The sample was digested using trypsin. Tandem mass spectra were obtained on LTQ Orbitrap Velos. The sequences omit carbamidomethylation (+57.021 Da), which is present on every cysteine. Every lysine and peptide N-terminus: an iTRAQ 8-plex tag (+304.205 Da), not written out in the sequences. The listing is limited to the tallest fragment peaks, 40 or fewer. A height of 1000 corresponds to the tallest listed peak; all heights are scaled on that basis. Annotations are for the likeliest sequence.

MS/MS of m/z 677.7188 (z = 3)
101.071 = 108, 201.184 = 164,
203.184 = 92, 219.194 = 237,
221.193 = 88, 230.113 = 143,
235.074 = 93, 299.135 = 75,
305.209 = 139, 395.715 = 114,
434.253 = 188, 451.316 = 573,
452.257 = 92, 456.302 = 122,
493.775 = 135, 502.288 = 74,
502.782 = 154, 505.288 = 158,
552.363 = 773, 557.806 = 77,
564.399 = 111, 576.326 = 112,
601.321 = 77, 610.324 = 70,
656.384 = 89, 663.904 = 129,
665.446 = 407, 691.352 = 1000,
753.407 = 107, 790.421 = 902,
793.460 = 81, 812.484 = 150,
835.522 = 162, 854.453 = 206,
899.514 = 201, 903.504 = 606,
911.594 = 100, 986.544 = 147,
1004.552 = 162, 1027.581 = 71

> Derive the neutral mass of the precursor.
Mass (neutral) 2030.135 Da, computed as (m/z − 1.00728) × 3.

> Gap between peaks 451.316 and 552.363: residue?
That is a gap of 101.047, so it matches threonine (T) (residue mass 101.048).

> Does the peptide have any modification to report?
Yes, modified as follows: oxidation on M10.

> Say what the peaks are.
451.316: y1 +K
552.363: y2 +T
665.446: y3 +L
812.484: y4 +M[Oxidation]
899.514: y5 +S
434.253: b1 +E
505.288: b2 +A
576.326: b3 +A
691.352: b4 +D
790.421: b5 +V
903.504: b6 +L
1004.552: b7 +T
986.544: b7-H2O
230.113: internal-TQ
235.074: internal-SM[Oxidation]
101.071: immonium Q
305.209: cleaved tag

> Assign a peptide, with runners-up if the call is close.
EAADVLTQSM[Oxidation]LTK [probable, 90%]

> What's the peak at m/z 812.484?
The m/z 812.484 peak is y4, meaning the last 4 residues (MLTK), charge 1+.

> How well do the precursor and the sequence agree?
Theoretical m/z = 677.7132, thus error = +8.2 ppm.

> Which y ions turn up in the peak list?
y1, y2, y3, y4 and y5.